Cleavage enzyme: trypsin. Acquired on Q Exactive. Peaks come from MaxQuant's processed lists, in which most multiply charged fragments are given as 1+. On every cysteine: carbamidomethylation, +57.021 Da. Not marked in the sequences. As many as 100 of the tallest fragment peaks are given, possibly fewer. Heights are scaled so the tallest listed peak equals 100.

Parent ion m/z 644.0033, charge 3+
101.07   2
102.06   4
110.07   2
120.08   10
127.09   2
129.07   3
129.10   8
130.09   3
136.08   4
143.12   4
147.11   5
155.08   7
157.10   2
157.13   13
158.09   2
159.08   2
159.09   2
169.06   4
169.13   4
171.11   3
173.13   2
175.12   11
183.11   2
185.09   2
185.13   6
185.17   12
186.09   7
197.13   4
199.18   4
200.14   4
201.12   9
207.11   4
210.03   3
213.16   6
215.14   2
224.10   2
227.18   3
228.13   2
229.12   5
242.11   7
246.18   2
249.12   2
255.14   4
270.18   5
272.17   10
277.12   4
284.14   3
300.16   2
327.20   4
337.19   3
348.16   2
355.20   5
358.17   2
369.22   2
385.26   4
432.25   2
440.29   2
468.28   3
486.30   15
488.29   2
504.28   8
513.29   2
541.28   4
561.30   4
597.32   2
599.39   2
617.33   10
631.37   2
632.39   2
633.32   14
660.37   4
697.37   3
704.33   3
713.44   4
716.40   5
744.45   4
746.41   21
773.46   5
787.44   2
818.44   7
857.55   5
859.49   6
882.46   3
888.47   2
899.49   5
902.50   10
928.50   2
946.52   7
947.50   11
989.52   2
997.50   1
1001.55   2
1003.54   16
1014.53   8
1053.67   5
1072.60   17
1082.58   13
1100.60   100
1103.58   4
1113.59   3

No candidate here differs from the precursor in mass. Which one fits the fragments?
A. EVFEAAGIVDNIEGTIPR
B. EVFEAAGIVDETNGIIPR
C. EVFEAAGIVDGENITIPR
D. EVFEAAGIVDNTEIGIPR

The answer is C, EVFEAAGIVDGENITIPR. Matched b and y fragment ions: 9 for A, 8 for B, 11 for C and 8 for D.

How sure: 99%
Assigned peaks:
175.12: y1 +R
272.17: y2 +P
385.26: y3 +I
486.30: y4 +T
599.39: y5 +I
713.44: y6 +N
899.49: y8 +GE
1014.53: y9 +D
1113.59: y10 +V
229.12: b2 +EV
704.33: b7
158.09: y1-NH3
255.14: y2-NH3
882.46: y8-NH3
997.50: y9-NH3
358.17: b3-H2O
102.06: a1
201.12: a2
120.08: immonium F